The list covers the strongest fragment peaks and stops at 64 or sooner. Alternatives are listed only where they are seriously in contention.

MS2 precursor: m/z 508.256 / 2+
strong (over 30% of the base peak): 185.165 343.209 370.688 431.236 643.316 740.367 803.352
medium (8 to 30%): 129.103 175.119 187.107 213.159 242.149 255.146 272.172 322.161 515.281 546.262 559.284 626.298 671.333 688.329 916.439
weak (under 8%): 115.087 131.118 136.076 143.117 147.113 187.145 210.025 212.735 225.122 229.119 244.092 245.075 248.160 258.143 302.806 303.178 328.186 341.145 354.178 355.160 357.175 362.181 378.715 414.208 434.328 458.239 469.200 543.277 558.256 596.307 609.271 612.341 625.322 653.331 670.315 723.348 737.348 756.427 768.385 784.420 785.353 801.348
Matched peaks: 803.352 y7, 185.165 a2, 343.209 y3, 688.329 y6, 559.284 y5, 175.119 y1, 916.439 y8, 255.146 y2-NH3, 213.159 b2, 272.172 y2, 458.239 y4, 670.315 y6-H2O, 328.186 b3, 785.353 y7-H2O
Potential peptides:
1. VLDETDAPR (prob. 0.99)
Modifications: none | Formula: C42H70N12O17 | Bond coverage: 8 of 8 | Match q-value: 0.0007 | Measured neutral mass: 1014.497 Da

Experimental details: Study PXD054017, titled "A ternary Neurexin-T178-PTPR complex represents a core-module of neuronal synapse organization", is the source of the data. Species listed for the study: Mus musculus and Rattus norvegicus. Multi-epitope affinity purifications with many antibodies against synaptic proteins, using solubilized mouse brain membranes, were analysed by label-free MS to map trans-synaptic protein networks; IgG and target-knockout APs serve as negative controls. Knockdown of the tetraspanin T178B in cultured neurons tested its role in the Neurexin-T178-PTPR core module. The sample: genotype: T178B knockdown (shRNA); treatment: affinity purification with anti-PTPRS; method: Q Exactive HF-X, HCD top25. Protein digestion was performed with trypsin.